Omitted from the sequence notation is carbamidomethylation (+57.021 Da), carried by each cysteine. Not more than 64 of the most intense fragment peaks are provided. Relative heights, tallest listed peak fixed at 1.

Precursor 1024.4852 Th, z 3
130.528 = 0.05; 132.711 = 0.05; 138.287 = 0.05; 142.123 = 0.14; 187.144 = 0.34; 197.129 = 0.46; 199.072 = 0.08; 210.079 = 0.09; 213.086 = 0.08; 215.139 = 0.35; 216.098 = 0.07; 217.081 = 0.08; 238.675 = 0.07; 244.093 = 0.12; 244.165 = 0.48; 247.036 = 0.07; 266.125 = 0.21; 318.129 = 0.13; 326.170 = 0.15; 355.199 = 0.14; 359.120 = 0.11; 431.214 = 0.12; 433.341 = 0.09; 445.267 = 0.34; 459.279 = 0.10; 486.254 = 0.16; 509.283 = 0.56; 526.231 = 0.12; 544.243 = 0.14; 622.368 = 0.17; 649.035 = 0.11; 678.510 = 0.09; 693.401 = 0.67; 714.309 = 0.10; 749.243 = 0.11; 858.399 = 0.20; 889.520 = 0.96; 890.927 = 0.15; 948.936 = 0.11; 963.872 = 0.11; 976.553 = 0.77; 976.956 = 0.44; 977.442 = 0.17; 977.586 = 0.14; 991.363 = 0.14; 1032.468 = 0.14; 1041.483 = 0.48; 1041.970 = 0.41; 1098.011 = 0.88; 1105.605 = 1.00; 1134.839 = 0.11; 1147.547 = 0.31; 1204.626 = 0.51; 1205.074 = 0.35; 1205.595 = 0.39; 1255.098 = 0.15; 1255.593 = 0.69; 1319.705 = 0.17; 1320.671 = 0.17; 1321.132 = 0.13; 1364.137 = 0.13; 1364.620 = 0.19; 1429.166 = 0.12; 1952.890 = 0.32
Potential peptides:
1. LTESMTNVLEGDSMDQDVESPVAIHQPK via the M+1 peak | 0.90
Bonds covered: 17 of 27
Protein match: G protein-activated inward rectifier potassium channel 2 (KCNJ6, P48051)
Species: Homo sapiens
Observed mass: 3070.434 Da (M+1 peak)
Residues whose order the peaks leave open: L1-T2, T6-N7, G11-D12, S13-Q16, D17-V18, P21-V22, H25-Q26, P27-K28
Ions assigned:
130.528 = 0.05 [unknown]; 132.711 = 0.05 [unknown]; 138.287 = 0.05 [unknown]; 142.123 = 0.14 [unknown]; 187.144 = 0.34 [a2]; 197.129 = 0.46 [b2-18]; 199.072 = 0.08 [int(ES-18)]; 210.079 = 0.09 [unknown]; 213.086 = 0.08 [unknown]; 215.139 = 0.35 [b2]; 216.098 = 0.07 [int(TN)]; 217.081 = 0.08 [int(ES)]; 238.675 = 0.07 [unknown]; 244.093 = 0.12 [int(DQ)]; 244.165 = 0.48 [y2]; 247.036 = 0.07 [unknown]; 266.125 = 0.21 [int(HQ)]; 318.129 = 0.13 [int(TES)]; 326.170 = 0.15 [b3-18]; 355.199 = 0.14 [y3-17]; 359.120 = 0.11 [int(DQD)]; 431.214 = 0.12 [b4]; 433.341 = 0.09 [unknown]; 445.267 = 0.34 [y8(2+)]; 459.279 = 0.10 [unknown]; 486.254 = 0.16 [unknown]; 509.283 = 0.56 [y4]; 526.231 = 0.12 [unknown]; 544.243 = 0.14 [b5-18]; 622.368 = 0.17 [y5]; 649.035 = 0.11 [unknown]; 678.510 = 0.09 [unknown]; 693.401 = 0.67 [y6]; 714.309 = 0.10 [unknown]; 749.243 = 0.11 [unknown]; 858.399 = 0.20 [b8-18]; 889.520 = 0.96 [y8]; 890.927 = 0.15 [y16(2+)]; 948.936 = 0.11 [unknown]; 963.872 = 0.11 [unknown]; 976.553 = 0.77 [y9]; 976.956 = 0.44 [y18(2+)]; 977.442 = 0.17 [unknown]; 977.586 = 0.14 [unknown]; 991.363 = 0.14 [unknown]; 1032.468 = 0.14 [y19-18(2+)]; 1041.483 = 0.48 [y19(2+)]; 1041.970 = 0.41 [unknown]; 1098.011 = 0.88 [y20(2+)]; 1105.605 = 1.00 [y10]; 1134.839 = 0.11 [unknown]; 1147.547 = 0.31 [y21(2+)]; 1204.626 = 0.51 [unknown]; 1205.074 = 0.35 [unknown]; 1205.595 = 0.39 [unknown]; 1255.098 = 0.15 [y23(2+)]; 1255.593 = 0.69 [y23(2+) iso1]; 1319.705 = 0.17 [y12]; 1320.671 = 0.17 [unknown]; 1321.132 = 0.13 [unknown]; 1364.137 = 0.13 [y25(2+)]; 1364.620 = 0.19 [unknown]; 1429.166 = 0.12 [unknown]; 1952.890 = 0.32 [y18]

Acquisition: Origin (species): Homo sapiens. The digesting enzyme was trypsin. These are HCD spectra.